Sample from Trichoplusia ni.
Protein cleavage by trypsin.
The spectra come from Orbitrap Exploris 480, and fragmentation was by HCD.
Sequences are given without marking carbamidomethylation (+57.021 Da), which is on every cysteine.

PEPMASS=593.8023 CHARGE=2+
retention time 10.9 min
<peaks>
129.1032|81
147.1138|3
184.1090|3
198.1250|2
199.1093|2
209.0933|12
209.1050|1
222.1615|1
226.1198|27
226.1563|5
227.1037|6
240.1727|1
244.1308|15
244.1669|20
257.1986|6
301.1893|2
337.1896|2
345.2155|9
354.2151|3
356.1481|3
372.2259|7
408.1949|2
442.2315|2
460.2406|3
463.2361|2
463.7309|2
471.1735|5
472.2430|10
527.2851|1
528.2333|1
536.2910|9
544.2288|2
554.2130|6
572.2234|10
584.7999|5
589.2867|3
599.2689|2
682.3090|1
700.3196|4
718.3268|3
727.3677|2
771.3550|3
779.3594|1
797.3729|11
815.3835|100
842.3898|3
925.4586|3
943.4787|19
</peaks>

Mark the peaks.
y1 = 147.1138, y2 = 244.1669, y3 = 345.2155, y4 = 460.2406, y5 = 589.2867, y6 = 718.3268, y7 = 815.3835, y7++ = 408.1949, y8 = 943.4787, y8++ = 472.2430, y9++ = 536.2910, b2 = 244.1308, b3 = 372.2259, b6 = 727.3677, b7 = 842.3898, y1-H2O = 129.1032, y2-H2O = 226.1563, y4-H2O = 442.2315, y6-H2O = 700.3196, y7-H2O = 797.3729, y8-H2O++ = 463.2361, y8-NH3++ = 463.7309, y9-H2O++ = 527.2851, b2-H2O = 226.1198, b2-NH3 = 227.1037, b3-H2O = 354.2151, parent-H2O++ = 584.7999, int TP = 199.1093, int KK = 257.1986, int PEE = 356.1481, int PEED = 471.1735, int PEEDT = 572.2234

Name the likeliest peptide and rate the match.
1. DKKPEEDTPK: 99%

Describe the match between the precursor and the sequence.
Using the theoretical m/z of 593.8011, one obtains an error of +1.9 ppm.

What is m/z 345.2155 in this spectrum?
m/z 345.2155 is y3: the last 3 residues (TPK), charge 1+.